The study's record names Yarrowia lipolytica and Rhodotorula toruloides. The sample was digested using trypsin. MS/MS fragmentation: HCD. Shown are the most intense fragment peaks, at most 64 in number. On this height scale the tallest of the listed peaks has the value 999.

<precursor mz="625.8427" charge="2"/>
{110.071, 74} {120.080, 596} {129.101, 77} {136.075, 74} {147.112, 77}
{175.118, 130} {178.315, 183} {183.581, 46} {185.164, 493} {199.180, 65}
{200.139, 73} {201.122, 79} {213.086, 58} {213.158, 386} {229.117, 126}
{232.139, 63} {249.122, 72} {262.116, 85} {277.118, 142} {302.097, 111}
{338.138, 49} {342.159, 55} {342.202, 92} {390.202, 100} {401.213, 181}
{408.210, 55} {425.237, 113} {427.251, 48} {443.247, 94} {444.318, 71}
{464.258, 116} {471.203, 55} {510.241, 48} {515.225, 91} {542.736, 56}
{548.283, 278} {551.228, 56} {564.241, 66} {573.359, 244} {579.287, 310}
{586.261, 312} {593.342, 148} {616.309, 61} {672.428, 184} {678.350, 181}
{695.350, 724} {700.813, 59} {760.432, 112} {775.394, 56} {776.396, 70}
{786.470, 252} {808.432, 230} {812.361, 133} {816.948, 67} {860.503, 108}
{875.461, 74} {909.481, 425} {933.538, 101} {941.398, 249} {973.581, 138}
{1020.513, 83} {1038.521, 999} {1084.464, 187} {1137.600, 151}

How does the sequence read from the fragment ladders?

The precursor's neutral mass is 1249.671 Da, given m/z 625.8427 and charge 2+.

With water plus a proton (19.018) as the starting point, the y ladder from the C-terminus reads:
y1 175.118: +156.100 = R
y3 401.213: +226.095 = a gap that may be E + P (this step gives no order)
y4 548.283: +147.070 = F
y5 695.350: +147.067 = F
y6 808.432: +113.082 = L/I
y7 909.481: +101.049 = T
y8 1038.521: +129.040 = E
y9 1137.600: +99.079 = V
Spacing between the final y ion and MH+: 113.08 = L/I

The b-ion series, read from the N-terminus, with a start of 1.007 (one proton):
b2 213.158: +212.151 = a gap that may be L/I + V (this step gives no order)
b3 342.202: +129.044 = E
b4 443.247: +101.045 = T

Combined: LVETLFF<gap 226.095>R. These steps give only the mass of each gap. Mass does not tell L from I, so L stands for either.

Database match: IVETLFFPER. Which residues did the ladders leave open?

PE accounts for the 226.095 gap (calc. 226.095).
Its calculated mass is 1249.671 Da, and the precursor gives 1249.671.

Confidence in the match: 99%
Fragment annotation: 120.080 imm(F), 175.118 y1, 185.164 a2, 201.122 VE-CO internal, 213.158 b2, 229.117 VE internal, 342.202 b3, 401.213 y3, 425.237 b4-H2O, 443.247 b4, 548.283 y4, 695.350 y5, 808.432 y6, 909.481 y7, 1020.513 y8-H2O, 1038.521 y8, 1137.600 y9